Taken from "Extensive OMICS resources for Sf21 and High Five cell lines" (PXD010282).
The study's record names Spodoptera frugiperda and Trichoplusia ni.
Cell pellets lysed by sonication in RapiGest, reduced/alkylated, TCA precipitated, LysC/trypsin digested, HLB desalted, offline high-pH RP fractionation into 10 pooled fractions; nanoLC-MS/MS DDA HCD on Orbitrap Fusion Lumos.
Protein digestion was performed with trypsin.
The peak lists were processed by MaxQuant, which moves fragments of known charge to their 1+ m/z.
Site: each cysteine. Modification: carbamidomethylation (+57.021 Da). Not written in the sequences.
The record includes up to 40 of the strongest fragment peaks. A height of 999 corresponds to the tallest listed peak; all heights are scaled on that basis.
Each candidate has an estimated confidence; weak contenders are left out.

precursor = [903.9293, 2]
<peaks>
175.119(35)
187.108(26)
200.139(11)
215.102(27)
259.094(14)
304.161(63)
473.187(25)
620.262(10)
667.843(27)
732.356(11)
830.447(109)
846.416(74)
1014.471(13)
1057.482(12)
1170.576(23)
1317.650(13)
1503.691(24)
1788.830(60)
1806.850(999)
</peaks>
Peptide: DVEEFLEDQRLEER - 99%
Mods: none
Calculated monoisotopic mass: 1805.8432 Da
Precursor mass error: +0.5 ppm
Matched intensity: 94%
Bonds covered: 8 of 13
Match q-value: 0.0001
Order taken from the database: L6-D8, Q9-E12
What each peak is: y1 (175.12); y2 (304.16); y6 (830.45); y10^2 (667.84); y11^2 (732.36); y13^2 (846.42); b2 (215.10); b4 (473.19); b5 (620.26); b12 (1503.69); y8-17 (1057.48); y9-17 (1170.58); y10-17 (1317.65); a2 (187.11); p (1806.85)